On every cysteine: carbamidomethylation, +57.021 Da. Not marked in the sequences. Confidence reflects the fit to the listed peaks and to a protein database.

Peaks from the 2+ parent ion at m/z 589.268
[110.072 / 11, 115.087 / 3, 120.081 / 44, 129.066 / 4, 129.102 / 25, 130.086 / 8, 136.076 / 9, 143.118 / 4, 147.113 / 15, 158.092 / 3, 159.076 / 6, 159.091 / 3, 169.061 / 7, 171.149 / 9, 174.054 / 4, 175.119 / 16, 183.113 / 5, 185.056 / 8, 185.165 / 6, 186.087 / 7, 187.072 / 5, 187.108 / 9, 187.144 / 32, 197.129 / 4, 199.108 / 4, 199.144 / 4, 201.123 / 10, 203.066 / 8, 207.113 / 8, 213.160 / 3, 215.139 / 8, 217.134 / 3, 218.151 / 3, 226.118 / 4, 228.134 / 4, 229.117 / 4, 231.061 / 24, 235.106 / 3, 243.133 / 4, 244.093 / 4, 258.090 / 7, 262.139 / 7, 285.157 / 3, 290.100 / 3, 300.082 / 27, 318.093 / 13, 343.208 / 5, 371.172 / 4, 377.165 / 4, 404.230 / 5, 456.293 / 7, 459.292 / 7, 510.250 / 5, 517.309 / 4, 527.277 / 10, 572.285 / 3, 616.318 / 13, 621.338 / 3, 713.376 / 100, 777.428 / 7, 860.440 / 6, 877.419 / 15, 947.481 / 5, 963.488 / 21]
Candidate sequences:
* DDSFPCLRPA, 99%
Modifications: only the fixed ones | Formula: C50H76N14O17S | Theoretical neutral mass: 1176.5234 Da | Matched intensity: 47% | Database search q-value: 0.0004 | Cleavage: one end was not made by the enzyme
Ion assignments:
  187.108 y2
  343.208 y3
  456.293 y4
  616.318 y5
  713.376 y6
  860.440 y7
  947.481 y8
  231.061 b2
  318.093 b3
  300.082 b3-H2O
  203.066 a2
  290.100 a3
  207.113 int SF-CO
  235.106 int SF
  258.090 int PC
  371.172 int PCL
  527.277 int PCLR
  120.081 imm. F

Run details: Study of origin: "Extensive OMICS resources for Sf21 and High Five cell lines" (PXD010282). Species in the dataset: Spodoptera frugiperda and Trichoplusia ni. Conditions of this sample: strain: Sf21; material: cells; extract: tryptic peptides, high pH reversed-phase prefractionated; method: MaxQuant Andromeda peak list, HCD FTMS. Digestion was done with trypsin. The peak lists were processed by MaxQuant, which moves fragments of known charge to their 1+ m/z.